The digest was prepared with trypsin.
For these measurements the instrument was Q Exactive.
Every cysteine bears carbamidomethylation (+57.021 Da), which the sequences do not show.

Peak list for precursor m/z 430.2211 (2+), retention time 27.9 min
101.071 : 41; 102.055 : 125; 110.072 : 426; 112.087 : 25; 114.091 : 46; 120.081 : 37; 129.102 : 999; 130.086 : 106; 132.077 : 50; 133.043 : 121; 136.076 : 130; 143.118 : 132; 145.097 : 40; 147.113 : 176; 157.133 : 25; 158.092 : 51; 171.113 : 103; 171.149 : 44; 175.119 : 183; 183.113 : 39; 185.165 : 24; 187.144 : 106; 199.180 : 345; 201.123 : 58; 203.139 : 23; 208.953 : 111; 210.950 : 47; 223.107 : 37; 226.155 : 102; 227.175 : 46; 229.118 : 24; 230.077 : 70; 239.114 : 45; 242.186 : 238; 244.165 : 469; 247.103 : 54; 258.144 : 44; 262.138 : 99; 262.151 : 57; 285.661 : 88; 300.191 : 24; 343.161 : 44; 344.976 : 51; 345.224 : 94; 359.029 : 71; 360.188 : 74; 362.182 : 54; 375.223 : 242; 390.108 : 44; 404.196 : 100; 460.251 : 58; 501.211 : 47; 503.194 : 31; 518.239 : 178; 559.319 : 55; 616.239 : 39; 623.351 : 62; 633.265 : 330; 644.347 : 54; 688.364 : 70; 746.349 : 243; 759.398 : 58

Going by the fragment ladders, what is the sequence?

Precursor: m/z 430.2211; charge: 2+; neutral mass: 858.428 Da.

Stepping through the y ions from the C-terminus, beginning from water plus a proton (19.018):
y1 147.113: +128.095 = K
y2 244.165: +97.052 = P
y3 404.196: +160.031 = C(+57.02)
y4 518.239: +114.043 = N
y5 633.265: +115.026 = D
y6 746.349: +113.084 = L/I
MH+ minus the last y ion: 113.09 = L/I

The matched peptide is ILDNCPK, calculated mass 858.427 Da. Telling L from I takes more than these masses.

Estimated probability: 99%
Identified fragments: 147.113 y1 | 244.165 y2 | 404.196 y3 | 518.239 y4 | 633.265 y5 | 746.349 y6 | 227.175 b2 | 129.102 y1-H2O | 130.086 y1-NH3 | 226.155 y2-H2O | 501.211 y4-NH3 | 616.239 y5-NH3 | 199.180 a2 | 343.161 internal LDN | 390.108 internal DNC | 503.194 internal LDNC | 133.043 immonium C(cam)